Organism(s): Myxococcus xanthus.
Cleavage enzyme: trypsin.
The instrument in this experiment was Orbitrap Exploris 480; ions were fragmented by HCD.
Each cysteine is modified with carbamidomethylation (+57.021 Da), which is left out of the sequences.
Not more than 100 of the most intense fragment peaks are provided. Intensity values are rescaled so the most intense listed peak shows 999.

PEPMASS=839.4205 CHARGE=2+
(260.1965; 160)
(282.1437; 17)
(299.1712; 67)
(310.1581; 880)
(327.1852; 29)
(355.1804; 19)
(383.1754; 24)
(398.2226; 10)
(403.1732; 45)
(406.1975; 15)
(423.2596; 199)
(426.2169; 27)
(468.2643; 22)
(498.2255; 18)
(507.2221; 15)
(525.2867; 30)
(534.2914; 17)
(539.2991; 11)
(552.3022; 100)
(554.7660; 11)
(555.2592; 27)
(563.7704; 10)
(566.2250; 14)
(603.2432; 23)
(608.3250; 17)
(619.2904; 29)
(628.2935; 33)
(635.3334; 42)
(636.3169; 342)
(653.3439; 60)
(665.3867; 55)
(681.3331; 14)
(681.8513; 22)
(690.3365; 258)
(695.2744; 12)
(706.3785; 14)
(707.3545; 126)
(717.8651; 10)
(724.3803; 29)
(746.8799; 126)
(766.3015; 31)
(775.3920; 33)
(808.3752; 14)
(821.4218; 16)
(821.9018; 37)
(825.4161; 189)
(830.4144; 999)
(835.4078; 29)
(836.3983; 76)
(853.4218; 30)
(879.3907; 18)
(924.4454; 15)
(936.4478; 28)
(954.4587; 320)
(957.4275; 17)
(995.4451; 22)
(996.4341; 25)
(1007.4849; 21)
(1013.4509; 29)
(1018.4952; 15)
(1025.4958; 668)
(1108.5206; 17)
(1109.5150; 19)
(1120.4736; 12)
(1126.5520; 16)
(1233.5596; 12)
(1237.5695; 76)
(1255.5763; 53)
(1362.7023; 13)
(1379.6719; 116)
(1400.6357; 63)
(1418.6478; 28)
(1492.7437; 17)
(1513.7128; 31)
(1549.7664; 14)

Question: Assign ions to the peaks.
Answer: 830.4144 p-H2O++, 1025.4958 y8, 636.3169 b4-NH3, 954.4587 y7, 690.3365 y9++, 423.2596 y3, 825.4161 y6, 260.1965 y2, 707.3545 b5-NH3, 746.8799 y10++, 1379.6719 y9, 552.3022 y4, 836.3983 b6-NH3, 1237.5695 b9-H2O, 299.1712 b3, 1400.6357 b10-H2O, 653.3439 b4, 665.3867 y5, 1255.5763 b9, 635.3334 b4-H2O, 628.2935 b9++, 775.3920 y11++, 1513.7128 b11-H2O, 853.4218 b6, 525.2867 internal-GLK(bio), 835.4078 b6-H2O, 619.2904 b9-H2O++, 1013.4509 b7, 724.3803 b5, 936.4478 y7-H2O, 1418.6478 b10, 426.2169 internal-K(bio)A, 555.2592 b8-NH3++, 996.4341 b7-NH3, 995.4451 b7-H2O, 468.2643 internal-LK(bio), 1007.4849 y8-H2O, 1109.5150 b8-NH3, 498.2255 b7-H2O++, 282.1437 b3-NH3, 1492.7437 y10, 1108.5206 b8-H2O, 534.2914 y4-H2O, 406.1975 internal-LEY, 1549.7664 y11, 681.3331 y9-H2O++, 566.2250 internal-CLEY, 539.2991 internal-LK(bio)A, 554.7660 b8-H2O++, 563.7704 b8++, 398.2226 internal-K(bio)A-CO

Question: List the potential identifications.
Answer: QGLK(bio)AECLEYIK
Confidence in the match: 90%

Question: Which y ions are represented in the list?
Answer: y2, y3, y4, y5, y6, y7, y8, y9, y10 and y11.

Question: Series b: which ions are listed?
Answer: b3, b4, b5, b6, b7, b8, b9 and b10.

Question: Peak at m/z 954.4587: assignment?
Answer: mz=954.4587; ion=y7; description=the last 7 residues (ECLEYIK), charge 1+